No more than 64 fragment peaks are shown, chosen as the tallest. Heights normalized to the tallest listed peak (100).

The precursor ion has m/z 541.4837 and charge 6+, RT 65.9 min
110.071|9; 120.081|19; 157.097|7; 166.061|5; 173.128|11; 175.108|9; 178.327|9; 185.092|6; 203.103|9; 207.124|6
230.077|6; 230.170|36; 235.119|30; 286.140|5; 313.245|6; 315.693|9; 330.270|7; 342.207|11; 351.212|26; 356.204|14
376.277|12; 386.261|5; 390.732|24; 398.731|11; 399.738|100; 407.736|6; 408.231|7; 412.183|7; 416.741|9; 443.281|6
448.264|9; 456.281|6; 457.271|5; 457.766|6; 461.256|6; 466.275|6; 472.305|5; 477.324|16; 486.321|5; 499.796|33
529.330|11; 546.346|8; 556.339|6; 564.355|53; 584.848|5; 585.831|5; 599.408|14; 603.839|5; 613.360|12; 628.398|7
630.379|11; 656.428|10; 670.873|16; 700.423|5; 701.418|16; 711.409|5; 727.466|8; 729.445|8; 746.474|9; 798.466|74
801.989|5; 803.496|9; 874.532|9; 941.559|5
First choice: TTTGNK[+229.1629]VFGALK[+229.1629]GAVDGGLSIPHSTK[+229.1629] (very strong)
Precursor error: -0.3 ppm
Intensity explained: 78%
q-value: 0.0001
Measured neutral mass: 3242.859 Da
Identified fragments: 399.738 (y5^2), 798.466 (y5), 564.355 (y3), 230.170 (intact tag), 499.796 (y7^2), 235.119 (internal PH), 351.212 (y4^2), 390.732 (y5-18^2), 120.081 (Imm-F), 701.418 (y4), 477.324 (y2), 670.873 (y11^2), 599.408 (internal GALK[+229.1629]), 376.277 (y1), 613.360 (y10^2), 630.379 (internal TGNK[+229.1629]), 529.330 (internal GNK[+229.1629]), 342.207 (y4-18^2), 175.108 (a2), 110.071 (Imm-H), 416.741 (b6^2), 203.103 (b2), 546.346 (y3-18), 408.231 (b6-17^2), 628.398 (internal GNK[+229.1629]V), 407.736 (b6-18^2), 466.275 (b7^2), 456.281 (y6^2), 185.092 (b2-18), 556.339 (y8^2), 230.077 (internal DGG), 457.766 (b7-17^2), 207.124 (internal PH-28), 584.848 (y9^2), 457.271 (b7-18^2), 711.409 (y12-18^2), 472.305 (internal NK[+229.1629]), 486.321 (internal K[+229.1629]GA), 603.839 (b10^2), 286.140 (b3-18)

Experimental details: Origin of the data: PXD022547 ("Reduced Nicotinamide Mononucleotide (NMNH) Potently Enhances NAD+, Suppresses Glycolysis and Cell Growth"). Organism: Homo sapiens. Recorded for this sample: material: cultured cells. The protein sample was treated with trypsin for digestion. Fragment spectra were generated by HCD and measured on Orbitrap Fusion Lumos.